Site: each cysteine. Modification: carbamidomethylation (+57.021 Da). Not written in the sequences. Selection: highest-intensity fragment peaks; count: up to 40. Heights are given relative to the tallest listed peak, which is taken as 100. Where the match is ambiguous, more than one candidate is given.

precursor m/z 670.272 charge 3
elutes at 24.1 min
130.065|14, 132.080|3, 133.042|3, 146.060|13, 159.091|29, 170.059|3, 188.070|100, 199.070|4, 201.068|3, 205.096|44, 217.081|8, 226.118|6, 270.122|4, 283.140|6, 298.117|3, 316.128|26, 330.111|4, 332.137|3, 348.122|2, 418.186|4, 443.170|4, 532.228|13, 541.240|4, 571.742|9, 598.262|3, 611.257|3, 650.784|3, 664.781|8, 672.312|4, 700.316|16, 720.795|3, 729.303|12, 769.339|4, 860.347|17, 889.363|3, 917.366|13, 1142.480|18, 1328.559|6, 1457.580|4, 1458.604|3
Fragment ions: y1 205.096 | b3 418.186 | b4 532.228 | b6 700.316 | b7 860.347 | b8 917.366 | b10 1142.480 | b10 2+ 571.742 | b11 1328.559 | b11 2+ 664.781 | b12 2+ 729.303 | y2-H2O 316.128 | b12-NH3 2+ 720.795 | int SE-H2O 199.070 | int SE 217.081 | int PQ 226.118 | int NPA 283.140 | int EMS-H2O 330.111 | int EMS 348.122 | int NPAC 443.170 | int PQWE 541.240 | int PACGPQ 611.257 | imm. C(cam) 133.042 | imm. W 159.091
Shortlist:
- TCRNPACGPQWEMSEW (very strong, 99%)
Modified residues: only the fixed ones
Calculated monoisotopic mass: 2007.8026 Da
Cleavages seen: 9 of 15
From protein: ADAMTS-like protein 2 (Adamtsl2, Q7TSK7)
Cleavage: one end was not made by the enzyme
Residues the ladder does not order: T1-R3, P5-A6, P9-Q10, M13-E15

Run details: The digest was prepared with chymotrypsin. Measured on Q Exactive (HCD).